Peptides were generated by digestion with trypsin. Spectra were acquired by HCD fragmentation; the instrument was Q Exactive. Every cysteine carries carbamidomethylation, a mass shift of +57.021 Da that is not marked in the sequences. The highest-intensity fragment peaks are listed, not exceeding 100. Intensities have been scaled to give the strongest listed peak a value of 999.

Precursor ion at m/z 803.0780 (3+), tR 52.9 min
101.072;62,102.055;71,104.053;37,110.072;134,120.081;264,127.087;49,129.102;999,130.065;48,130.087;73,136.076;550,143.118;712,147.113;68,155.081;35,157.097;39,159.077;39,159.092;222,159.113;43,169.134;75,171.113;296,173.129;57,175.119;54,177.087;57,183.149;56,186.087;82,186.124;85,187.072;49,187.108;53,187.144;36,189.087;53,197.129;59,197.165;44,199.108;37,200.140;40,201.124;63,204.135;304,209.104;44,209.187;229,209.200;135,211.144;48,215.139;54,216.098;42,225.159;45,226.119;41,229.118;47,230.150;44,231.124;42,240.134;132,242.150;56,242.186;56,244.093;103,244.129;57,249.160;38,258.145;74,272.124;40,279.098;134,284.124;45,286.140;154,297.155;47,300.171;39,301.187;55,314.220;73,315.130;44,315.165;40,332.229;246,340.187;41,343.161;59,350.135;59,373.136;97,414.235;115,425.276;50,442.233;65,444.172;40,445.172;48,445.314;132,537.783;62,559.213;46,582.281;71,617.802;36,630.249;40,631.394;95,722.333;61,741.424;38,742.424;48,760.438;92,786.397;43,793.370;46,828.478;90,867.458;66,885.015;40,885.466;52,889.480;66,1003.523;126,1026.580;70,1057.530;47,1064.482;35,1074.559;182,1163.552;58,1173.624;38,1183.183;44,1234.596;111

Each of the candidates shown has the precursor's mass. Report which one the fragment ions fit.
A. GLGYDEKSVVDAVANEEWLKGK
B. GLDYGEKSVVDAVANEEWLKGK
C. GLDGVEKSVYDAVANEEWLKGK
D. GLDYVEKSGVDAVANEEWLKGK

C; GLDGVEKSVYDAVANEEWLKGK. Matched b and y ions per candidate: 16 for A, 17 for B, 21 for C and 17 for D.

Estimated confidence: near certain
Fragment ions:
* 147.113 = y1
* 204.135 = y2
* 332.229 = y3
* 445.314 = y4
* 631.394 = y5
* 760.438 = y6
* 889.480 = y7
* 1003.523 = y8
* 1074.559 = y9
* 537.783 = y9++
* 1173.624 = y10
* 171.113 = b2
* 286.140 = b3
* 343.161 = b4
* 442.233 = b5
* 786.397 = b8
* 885.466 = b9
* 1163.552 = b11
* 582.281 = b11++
* 1234.596 = b12
* 617.802 = b12++
* 129.102 = y1-H2O
* 130.087 = y1-NH3
* 186.124 = y2-H2O
* 187.108 = y2-NH3
* 314.220 = y3-H2O
* 742.424 = y6-H2O
* 1057.530 = y9-NH3
* 867.458 = b9-H2O
* 143.118 = a2
* 258.145 = a3
* 315.165 = a4
* 414.235 = a5
* 157.097 = internal GV
* 159.077 = internal DA-CO
* 186.087 = internal AN
* 187.072 = internal DA
* 201.124 = internal LD-CO
* 216.098 = internal NE-CO
* 229.118 = internal LD
* 242.150 = internal AVA
* 242.186 = internal LK
* 244.093 = internal NE
* 272.124 = internal DGV
* 279.098 = internal YD
* 300.171 = internal WL
* 315.130 = internal ANE
* 350.135 = internal YDA
* 373.136 = internal NEE
* 444.172 = internal ANEE
* 445.172 = internal EEW
* 559.213 = internal NEEW
* 102.055 = Imm-E
* 136.076 = Imm-Y
* 159.092 = Imm-W